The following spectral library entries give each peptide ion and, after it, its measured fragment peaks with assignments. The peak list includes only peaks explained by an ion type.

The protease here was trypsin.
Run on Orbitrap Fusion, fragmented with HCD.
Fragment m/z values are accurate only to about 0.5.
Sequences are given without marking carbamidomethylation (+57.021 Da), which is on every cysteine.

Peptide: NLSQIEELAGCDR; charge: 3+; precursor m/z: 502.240
175.07 : 211 = y1
200.16 : 344 = a2
211.18 : 73 = b2-NH3
228.11 : 199 = b2
289.85 : 187 = y5++
297.18 : 72 = b3-H2O
343.21 : 61 = b6++
425.21 : 138 = b4-H2O
443.26 : 150 = b4
450.22 : 129 = y3
466.18 : 86 = y8-H2O++
490.26 : 66 = y4-NH3
507.20 : 999 = y4
508.18 : 204 = y4 iso1
556.29 : 161 = b5
557.33 : 59 = b5 iso1
578.29 : 981 = y5
579.21 : 239 = y5 iso1
685.41 : 122 = b6
691.37 : 217 = y6
692.36 : 126 = y6 iso1
796.39 : 66 = b7-H2O
797.41 : 86 = b7-NH3
814.36 : 173 = b7
815.36 : 81 = b7 iso1
820.36 : 184 = y7
821.38 : 111 = y7 iso1
949.39 : 75 = y8
1062.54 : 61 = y9
Confidence: firm, 99%